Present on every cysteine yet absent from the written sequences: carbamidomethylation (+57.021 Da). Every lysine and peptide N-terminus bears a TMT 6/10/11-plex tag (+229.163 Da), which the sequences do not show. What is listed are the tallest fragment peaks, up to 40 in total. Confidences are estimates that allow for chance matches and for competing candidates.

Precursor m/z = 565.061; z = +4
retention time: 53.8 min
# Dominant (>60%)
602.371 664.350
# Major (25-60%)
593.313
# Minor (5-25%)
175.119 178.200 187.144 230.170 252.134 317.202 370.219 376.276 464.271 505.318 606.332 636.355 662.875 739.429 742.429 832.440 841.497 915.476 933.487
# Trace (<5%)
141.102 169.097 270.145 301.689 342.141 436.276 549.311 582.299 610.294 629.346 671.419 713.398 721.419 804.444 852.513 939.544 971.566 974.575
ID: SFEAPATINSASLHPEK [very strong, 99%]
Modifications: only the fixed ones; Calculated monoisotopic mass: 2256.2156 Da; Bonds covered: 14 of 16; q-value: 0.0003; From protein: Serine-threonine kinase receptor-associated protein (Strap, Q9Z1Z2); Position in protein: 219-235; Organism: Mus musculus; Order not shown by the fragments: P5-A6, S10-A11
Peak assignments: 141.10 -> int AP-CO, 169.10 -> int AP, 230.17 -> whole tag, 252.13 -> int PAT-H2O, 270.15 -> int PAT, 301.69 -> y3^2, 317.20 -> b1, 370.22 -> y4^2, 376.28 -> y1, 436.28 -> a2, 464.27 -> b2, 505.32 -> y2, 549.31 -> y8^2, 593.31 -> b3, 602.37 -> y3, 606.33 -> y9^2, 636.36 -> a4, 662.88 -> y10^2, 664.35 -> b4, 713.40 -> y11^2, 721.42 -> y4-H2O, 739.43 -> y4, 804.44 -> a6, 832.44 -> b6, 852.51 -> y5, 915.48 -> b7-H2O, 933.49 -> b7, 939.54 -> y6

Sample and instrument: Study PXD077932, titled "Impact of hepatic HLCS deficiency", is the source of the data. Sample: Mus musculus. The sample: run type: fraction series; material: liver; genotype: Hlcs floxed; time: 24 h fasted; tmt mix: eGFP-injected control and iCre-injected Hlcs liver knockout; fraction: 3. Protein cleavage by trypsin. Measured on Orbitrap Fusion Lumos (HCD).